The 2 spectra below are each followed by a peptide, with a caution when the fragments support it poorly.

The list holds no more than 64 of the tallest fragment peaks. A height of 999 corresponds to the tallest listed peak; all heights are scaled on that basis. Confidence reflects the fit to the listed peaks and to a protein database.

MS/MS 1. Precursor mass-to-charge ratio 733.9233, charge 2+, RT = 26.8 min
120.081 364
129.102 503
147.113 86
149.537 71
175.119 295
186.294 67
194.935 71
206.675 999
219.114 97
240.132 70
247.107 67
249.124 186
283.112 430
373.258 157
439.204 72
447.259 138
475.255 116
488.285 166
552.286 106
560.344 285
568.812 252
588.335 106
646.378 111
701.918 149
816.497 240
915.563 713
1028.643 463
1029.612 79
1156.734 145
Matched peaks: 175.119 = y1 +R; 373.258 = y3 +VV; 488.285 = y4 +D; 816.497 = y7 +TVK; 915.563 = y8 +V; 1028.643 = y9 +I; 1156.734 = y10 +K; 439.204 = b3 +M[Oxidation]YK; 552.286 = b4 +I; 247.107 = b2-CH4SO; 588.335 = b10-H2O 2+; 283.112 = a2
Assignment: M[Oxidation]YKIVTVKDVVR (confidence 99%)
Mods: oxidation on M1
Molecular formula: C66H115N17O18S
Precursor mass error: -0.4 ppm
Bonds covered: 7 of 11
From protein: DNA-directed RNA polymerase subunit Rpo7 (rpo7, Q8U439)
Protein's organism: Pyrococcus furiosus
Measured neutral mass: 1465.832 Da

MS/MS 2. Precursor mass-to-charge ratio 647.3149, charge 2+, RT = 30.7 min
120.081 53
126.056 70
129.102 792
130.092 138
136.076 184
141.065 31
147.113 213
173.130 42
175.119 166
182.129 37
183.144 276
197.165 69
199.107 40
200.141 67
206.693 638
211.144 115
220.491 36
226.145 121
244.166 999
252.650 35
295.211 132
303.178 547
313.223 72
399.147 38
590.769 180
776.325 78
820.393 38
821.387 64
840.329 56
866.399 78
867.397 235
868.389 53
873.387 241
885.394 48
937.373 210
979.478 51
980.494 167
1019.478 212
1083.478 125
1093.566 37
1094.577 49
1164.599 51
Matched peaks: 147.113 = y1 +K; 244.166 = y2 +P; 885.394 = y7; 1083.478 = y9 +PT; 590.769 = y10 2+ +P; 211.144 = b2 +IP; 129.102 = y1-H2O; 821.387 = y7-CH4SO; 1019.478 = y9-CH4SO; 120.081 = imm F
Assignment: IPPTM[Oxidation]FTMDPK (confidence 60%); else IPPTMFTM[Oxidation]DPK (confidence 40%)
Localization is not certain.
From protein: DNA-directed RNA polymerase subunit Rpo7 (rpo7, Q8U439)
Protein's organism: Pyrococcus furiosus
Measured neutral mass: 1292.615 Da

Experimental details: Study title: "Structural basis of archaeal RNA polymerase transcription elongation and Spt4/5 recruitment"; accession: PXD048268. The sample was prepared from Pyrococcus furiosus. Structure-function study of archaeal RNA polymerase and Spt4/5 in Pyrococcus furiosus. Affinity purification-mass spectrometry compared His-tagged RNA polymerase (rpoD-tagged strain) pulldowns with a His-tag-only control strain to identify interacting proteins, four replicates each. Digestion enzyme: trypsin. Spectra from Q Exactive HF.